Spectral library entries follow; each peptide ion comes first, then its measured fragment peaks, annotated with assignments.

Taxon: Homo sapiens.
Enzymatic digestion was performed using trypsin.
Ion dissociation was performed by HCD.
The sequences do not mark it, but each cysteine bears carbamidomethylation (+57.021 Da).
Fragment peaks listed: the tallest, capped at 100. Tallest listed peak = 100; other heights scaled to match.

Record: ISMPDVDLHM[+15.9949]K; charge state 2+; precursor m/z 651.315
ion at 110.071, 13 = imm(H)
ion at 120.080, 30
ion at 129.102, 33 = y1-H2O
ion at 130.086, 17 = y1-NH3
ion at 143.081, 16
ion at 147.113, 39 = y1
ion at 173.128, 36 = a2
ion at 175.119, 14
ion at 183.113, 52 = b2-H2O
ion at 185.092, 11
ion at 191.085, 14
ion at 201.123, 81 = b2
ion at 213.087, 45
ion at 223.107, 18
ion at 244.165, 29
ion at 251.150, 19
ion at 294.148, 27 = y2
ion at 312.155, 16 = PDV internal
ion at 314.153, 16 = b3-H2O
ion at 366.177, 13 = DLH internal
ion at 367.208, 27 = y3-CH4SO
ion at 391.234, 19
ion at 397.255, 15
ion at 427.181, 35 = PDVD internal
ion at 431.206, 35 = y3
ion at 453.736, 34 = y8-CH4SO^2+
ion at 468.760, 38
ion at 480.292, 23 = y4-CH4SO
ion at 485.735, 64 = y8^2+
ion at 510.341, 12
ion at 512.271, 15
ion at 540.265, 14 = PDVDL internal
ion at 544.290, 23 = y4
ion at 595.319, 19 = y5-CH4SO
ion at 625.366, 13
ion at 632.340, 39
ion at 649.328, 29
ion at 659.317, 24 = y5
ion at 670.330, 12
ion at 677.325, 56 = PDVDLH internal
ion at 694.385, 24 = y6-CH4SO
ion at 758.387, 24 = y6
ion at 809.416, 30 = y7-CH4SO
ion at 839.465, 12
ion at 873.411, 30 = y7
ion at 906.466, 100 = y8-CH4SO
ion at 936.514, 67
ion at 946.384, 12
ion at 970.464, 69 = y8
ion at 1031.477, 14
ion at 1124.540, 14 = y10-CH4SO
ion at 1188.543, 12 = y10
Probability correct: 99%

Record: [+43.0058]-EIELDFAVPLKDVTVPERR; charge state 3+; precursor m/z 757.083
ion at 102.056, 7 = imm(E)
ion at 119.220, 1
ion at 123.037, 2
ion at 127.479, 2
ion at 129.023, 2
ion at 145.062, 9 = a1
ion at 152.788, 1
ion at 157.108, 2 = y1-H2O
ion at 166.114, 3 = y2^2+
ion at 166.713, 4
ion at 173.057, 61 = b1
ion at 175.120, 8 = y1
ion at 180.523, 2
ion at 194.068, 1
ion at 197.130, 2 = VP internal
ion at 215.140, 9 = IE-CO internal
ion at 225.125, 3 = IE-H2O internal
ion at 240.136, 3
ion at 241.121, 2
ion at 243.135, 24 = IE internal
ion at 258.146, 5 = a2
ion at 286.141, 44 = b2
ion at 319.554, 1
ion at 331.222, 6 = y2
ion at 332.219, 1
ion at 335.331, 1
ion at 339.242, 2 = PLK internal
ion at 340.150, 3 = ELD-H2O internal
ion at 343.094, 2
ion at 352.164, 2
ion at 354.167, 3
ion at 356.219, 2 = IEL internal
ion at 358.163, 3 = ELD internal
ion at 372.180, 3
ion at 387.189, 4 = a3
ion at 397.173, 2 = b3-H2O
ion at 398.158, 4
ion at 415.184, 47 = b3
ion at 428.755, 6 = y7^2+
ion at 454.655, 2
ion at 471.248, 6 = IELD internal
ion at 497.350, 2
ion at 511.261, 2
ion at 513.370, 2
ion at 527.275, 1
ion at 528.269, 8 = b4
ion at 542.986, 3
ion at 543.319, 3
ion at 553.341, 2 = PLKDV internal
ion at 557.320, 2 = y4
ion at 557.372, 1
ion at 581.665, 3
ion at 619.022, 9 = y16^3+
ion at 619.641, 2
ion at 643.296, 6 = b5
ion at 655.386, 44 = y11^2+
ion at 656.035, 2
ion at 660.157, 1
ion at 662.037, 10 = y17^3+
ion at 684.451, 2
ion at 689.362, 3
ion at 699.733, 10 = y18^3+
ion at 704.921, 22 = y12^2+
ion at 705.422, 24 = y12^2+ M+1
ion at 736.753, 2
ion at 737.078, 6
ion at 740.440, 50 = y13^2+
ion at 742.749, 6
ion at 751.408, 5 = p-NH3^3+
ion at 751.742, 10 = p-NH3^3+ M+1
ion at 805.472, 2
ion at 805.955, 2
ion at 813.975, 65 = y14^2+
ion at 850.469, 1
ion at 856.508, 7 = y7
ion at 859.457, 5
ion at 862.481, 3 = y15-H2O^2+
ion at 871.489, 100 = y15^2+
ion at 899.503, 4
ion at 909.123, 2
ion at 919.523, 3 = y16-NH3^2+
ion at 920.025, 4 = y16-NH3^2+ M+1
ion at 928.032, 70 = y16^2+
ion at 971.536, 4 = y8
ion at 983.550, 10 = y17-H2O^2+
ion at 987.513, 3
ion at 992.552, 54 = y17^2+
ion at 1040.583, 2 = y18-NH3^2+
ion at 1049.092, 12 = y18^2+
ion at 1163.567, 2
ion at 1184.502, 2
ion at 1191.836, 2
ion at 1213.682, 2
ion at 1222.330, 2
ion at 1227.149, 2
ion at 1314.955, 2
ion at 1499.943, 2
ion at 1894.486, 2
ion at 1911.716, 2
ion at 1999.273, 2
Probability correct: 99%

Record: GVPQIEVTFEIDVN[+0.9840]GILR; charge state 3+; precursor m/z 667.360
ion at 115.087, 2
ion at 120.081, 36 = imm(F)
ion at 129.103, 18 = a2
ion at 136.076, 5
ion at 157.097, 6 = b2
ion at 159.092, 2
ion at 167.055, 2
ion at 169.097, 1
ion at 171.113, 2 = GI internal
ion at 175.119, 11 = y1
ion at 185.165, 2
ion at 187.108, 18 = DV-CO internal
ion at 197.129, 3 = VP internal
ion at 198.124, 1 = PQ-CO internal
ion at 201.124, 8 = VT internal
ion at 215.103, 7 = DV internal
ion at 215.139, 5 = IE-CO internal
ion at 217.137, 3
ion at 221.128, 7 = TF-CO internal
ion at 225.123, 2 = IE-H2O internal
ion at 226.119, 25 = PQ internal
ion at 229.118, 14 = EV internal
ion at 239.095, 2
ion at 243.135, 4 = IE internal
ion at 249.124, 8 = TF internal
ion at 271.177, 3 = y2-NH3
ion at 277.118, 16 = FE internal
ion at 284.010, 1
ion at 288.203, 5 = y2
ion at 311.209, 1
ion at 339.203, 20 = PQI internal
ion at 340.150, 4 = EID-H2O internal
ion at 341.019, 2
ion at 355.070, 6
ion at 358.161, 3 = EID internal
ion at 359.029, 22
ion at 378.166, 9 = TFE internal
ion at 399.215, 7
ion at 401.287, 4 = y3
ion at 416.260, 1
ion at 429.091, 8
ion at 440.252, 1
ion at 458.309, 37 = y4
ion at 459.225, 3
ion at 467.298, 2 = a5
ion at 468.246, 27 = PQIE internal
ion at 495.293, 4 = b5
ion at 496.758, 3
ion at 496.993, 2
ion at 505.231, 4 = FEID internal
ion at 527.350, 3
ion at 539.318, 4
ion at 545.305, 7
ion at 551.286, 3
ion at 555.325, 4
ion at 556.314, 6 = y5-NH3
ion at 567.313, 23 = PQIEV internal
ion at 569.314, 3
ion at 573.336, 100 = y5
ion at 590.898, 3
ion at 606.277, 6
ion at 614.389, 7
ion at 624.336, 5 = b6
ion at 644.373, 5
ion at 650.351, 16
ion at 672.405, 56 = y6
ion at 695.415, 2
ion at 698.348, 1
ion at 703.353, 1
ion at 707.367, 3
ion at 715.413, 7
ion at 723.411, 5 = b7
ion at 727.475, 4
ion at 769.423, 6 = y7-H2O
ion at 770.411, 3 = y7-NH3
ion at 786.450, 7
ion at 787.431, 78 = y7
ion at 797.414, 7
ion at 806.435, 3 = b8-H2O
ion at 815.436, 9
ion at 824.453, 3 = b8
ion at 861.414, 1
ion at 882.501, 1 = y8-H2O
ion at 900.516, 33 = y8
ion at 926.463, 6
ion at 944.473, 19
ion at 971.526, 2 = b9
ion at 989.562, 3
ion at 992.517, 4
ion at 1011.551, 3 = y9-H2O
ion at 1012.568, 1
ion at 1029.563, 12 = y9
ion at 1087.443, 3
ion at 1100.562, 5 = b10
ion at 1103.532, 3
ion at 1118.618, 3
ion at 1172.586, 8
ion at 1173.608, 5
ion at 1176.625, 7 = y10
ion at 1277.667, 5 = y11
Probability correct: 99%

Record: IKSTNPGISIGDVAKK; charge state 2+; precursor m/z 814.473
ion at 102.055, 1
ion at 110.071, 3
ion at 116.071, 1
ion at 119.027, 1
ion at 129.093, 2
ion at 129.103, 67 = y1-H2O
ion at 130.086, 2 = y1-NH3
ion at 136.076, 3
ion at 147.113, 5 = y1
ion at 155.081, 3
ion at 169.134, 1
ion at 171.114, 1
ion at 175.119, 16
ion at 187.144, 2
ion at 197.165, 2
ion at 198.124, 1
ion at 200.140, 3
ion at 201.123, 2
ion at 226.120, 2
ion at 226.155, 2
ion at 237.126, 1
ion at 240.135, 2
ion at 242.187, 10 = b2
ion at 244.130, 2
ion at 244.167, 2
ion at 262.556, 1
ion at 275.208, 5 = y2
ion at 281.199, 1
ion at 297.120, 1
ion at 329.217, 2 = b3
ion at 337.188, 2
ion at 345.179, 3
ion at 346.244, 2 = y3
ion at 414.197, 2
ion at 424.176, 1
ion at 430.266, 1 = b4
ion at 445.314, 7 = y4
ion at 481.275, 2
ion at 482.259, 2
ion at 499.291, 2
ion at 505.256, 1
ion at 517.271, 2
ion at 527.278, 5 = b5-NH3
ion at 542.819, 1 = y11^2+
ion at 543.284, 1
ion at 544.306, 7 = b5
ion at 545.298, 2
ion at 617.363, 4 = y6
ion at 622.314, 2
ion at 638.364, 2
ion at 639.352, 2
ion at 640.328, 2
ion at 656.375, 100
ion at 657.275, 2
ion at 701.361, 18
ion at 730.455, 2 = y7
ion at 738.940, 2
ion at 739.399, 2
ion at 750.390, 2
ion at 751.358, 5
ion at 757.927, 5 = y15^2+
ion at 771.400, 15
ion at 797.379, 10
ion at 805.459, 2 = p-H2O^2+
ion at 805.959, 6 = p-NH3^2+
ion at 806.425, 1
ion at 811.463, 5 = b8
ion at 817.480, 11 = y8
ion at 938.522, 5
ion at 973.456, 2
ion at 987.585, 3 = y10
ion at 1018.158, 2
ion at 1084.642, 34 = y11
ion at 1086.621, 6
ion at 1184.594, 2
ion at 1198.675, 3 = y12
ion at 1213.789, 2
ion at 1299.708, 2
ion at 1386.759, 10 = y14
Probability correct: 99%

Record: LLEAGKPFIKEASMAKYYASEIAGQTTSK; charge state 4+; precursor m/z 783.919
ion at 110.073, 12
ion at 120.082, 36 = imm(F)
ion at 129.104, 62 = y1-H2O
ion at 130.088, 9 = y1-NH3
ion at 136.077, 27 = imm(Y)
ion at 147.115, 17 = y1
ion at 159.093, 7
ion at 166.088, 19
ion at 186.126, 23 = GK internal
ion at 199.183, 100 = a2
ion at 215.141, 7 = LE-CO internal
ion at 223.158, 20
ion at 227.178, 53 = b2
ion at 233.168, 10
ion at 234.148, 10 = y2
ion at 243.137, 8 = LE internal
ion at 245.131, 7 = PF internal
ion at 248.164, 6
ion at 251.153, 16
ion at 253.121, 7
ion at 257.164, 5 = AGK internal
ion at 261.163, 18
ion at 299.142, 10 = YY-CO internal
ion at 310.180, 10
ion at 327.137, 5 = YY internal
ion at 335.198, 9 = y3
ion at 356.222, 17 = b3
ion at 360.232, 10
ion at 366.181, 5
ion at 367.204, 7
ion at 368.198, 6
ion at 412.189, 5
ion at 436.246, 16 = y4
ion at 468.249, 6
ion at 561.285, 10
ion at 564.307, 6 = y5
ion at 566.264, 11
ion at 612.391, 5
ion at 613.868, 6 = b11^2+
ion at 614.372, 8 = b11^2+ M+1
ion at 621.328, 71 = y6
ion at 674.367, 10
ion at 678.393, 12
ion at 681.367, 15
ion at 692.366, 90 = y7
ion at 729.326, 8
ion at 744.913, 5
ion at 749.406, 6
ion at 762.289, 5
ion at 768.435, 11
ion at 771.415, 5
ion at 777.072, 7
ion at 777.420, 7
ion at 793.421, 8
ion at 794.434, 7
ion at 798.343, 6
ion at 802.432, 5
ion at 805.451, 43 = y8
ion at 812.414, 5
ion at 824.426, 9
ion at 826.436, 8
ion at 841.438, 7
ion at 858.499, 6
ion at 859.453, 35
ion at 871.522, 8
ion at 880.427, 6
ion at 896.539, 7
ion at 903.477, 8
ion at 918.465, 6 = y17^2+
ion at 926.489, 9 = y26^3+
ion at 934.495, 20 = y9
ion at 943.492, 6
ion at 947.529, 13
ion at 952.490, 7
ion at 953.973, 6 = y18^2+
ion at 954.479, 11 = y18^2+ M+1
ion at 963.507, 6
ion at 963.830, 9
ion at 969.498, 19 = y27^3+
ion at 972.540, 14
ion at 975.514, 6
ion at 1006.530, 9
ion at 1007.535, 10
ion at 1007.857, 6
ion at 1018.503, 9 = y19^2+
ion at 1021.530, 42 = y10
ion at 1052.027, 5
ion at 1056.569, 5 = b19^2+
ion at 1077.573, 13
ion at 1083.046, 6
ion at 1092.565, 26 = y11
ion at 1164.624, 11 = b21^2+
ion at 1165.116, 19 = b21^2+ M+1
ion at 1208.607, 10
ion at 1209.626, 5
ion at 1255.633, 19 = y12
ion at 1261.162, 8 = y23^2+
ion at 1261.656, 14 = y23^2+ M+1
ion at 1418.697, 10 = y13
ion at 1419.699, 11 = y13 M+1
Probability correct: 99%

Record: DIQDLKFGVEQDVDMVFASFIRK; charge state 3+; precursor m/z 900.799
ion at 101.072, 14 = imm(Q)
ion at 104.053, 6 = imm(M)
ion at 120.081, 10 = imm(F)
ion at 129.103, 13 = y1-H2O
ion at 187.108, 3 = DV-CO internal
ion at 201.124, 52 = a2
ion at 203.122, 3
ion at 215.103, 3 = DV internal
ion at 227.066, 3
ion at 229.119, 15 = b2
ion at 240.098, 3
ion at 244.093, 22 = QD internal
ion at 246.145, 3
ion at 247.075, 4 = DM internal
ion at 303.214, 5 = y2
ion at 330.130, 5 = DVD internal
ion at 346.144, 4 = VDM internal
ion at 355.125, 7 = EQD-H2O internal
ion at 357.177, 17 = b3
ion at 373.136, 4 = EQD internal
ion at 416.297, 4 = y3
ion at 432.261, 4 = KFGV internal
ion at 434.757, 8 = y7^2+
ion at 454.193, 5 = b4-H2O
ion at 455.179, 3 = b4-NH3
ion at 458.188, 6 = QDVD internal
ion at 472.204, 33 = b4
ion at 484.291, 3 = y8^2+
ion at 522.308, 3
ion at 549.813, 3 = y9^2+
ion at 557.293, 6 = a5
ion at 561.310, 5
ion at 563.370, 8 = y4
ion at 569.216, 3
ion at 571.778, 6
ion at 580.784, 7
ion at 585.289, 16 = b5
ion at 587.225, 4
ion at 593.345, 5
ion at 607.324, 3 = y10^2+
ion at 650.399, 29 = y5
ion at 656.856, 3 = y11^2+
ion at 660.380, 3
ion at 676.293, 5
ion at 678.825, 4
ion at 686.311, 3
ion at 687.831, 6
ion at 689.364, 4
ion at 694.840, 6 = b12^2+
ion at 721.438, 41 = y6
ion at 740.412, 13
ion at 771.411, 4
ion at 788.432, 3
ion at 789.425, 3
ion at 801.886, 6 = b14^2+
ion at 804.390, 10
ion at 834.445, 3
ion at 839.480, 4
ion at 842.441, 4 = b7-H2O
ion at 842.927, 3 = y14^2+
ion at 843.431, 4 = b7-NH3
ion at 851.488, 5 = y7-NH3
ion at 860.454, 8 = b7
ion at 868.506, 100 = y7
ion at 890.388, 7
ion at 903.456, 3
ion at 917.473, 14 = b8
ion at 920.971, 4 = y16^2+
ion at 967.574, 38 = y8
ion at 970.523, 3
ion at 994.508, 7 = y17^2+
ion at 1004.549, 4
ion at 1016.542, 13 = b9
ion at 1018.490, 10
ion at 1032.500, 9
ion at 1058.552, 8 = y18^2+
ion at 1085.549, 5
ion at 1098.613, 24 = y9
ion at 1115.096, 4 = y19^2+
ion at 1131.569, 6
ion at 1143.538, 3
ion at 1145.586, 9 = b10
ion at 1160.561, 5
ion at 1172.610, 5 = y20^2+
ion at 1213.641, 43 = y10
ion at 1228.136, 4
ion at 1228.620, 5
ion at 1236.646, 3 = y21^2+
ion at 1242.644, 3
ion at 1246.595, 8
ion at 1273.643, 3 = b11
ion at 1312.706, 8 = y11
ion at 1374.653, 4
ion at 1388.672, 10 = b12
ion at 1390.651, 3
ion at 1427.738, 9 = y12
ion at 1555.806, 3 = y13
ion at 1556.780, 3
ion at 1602.771, 7 = b14
ion at 1685.834, 3
Probability correct: 99%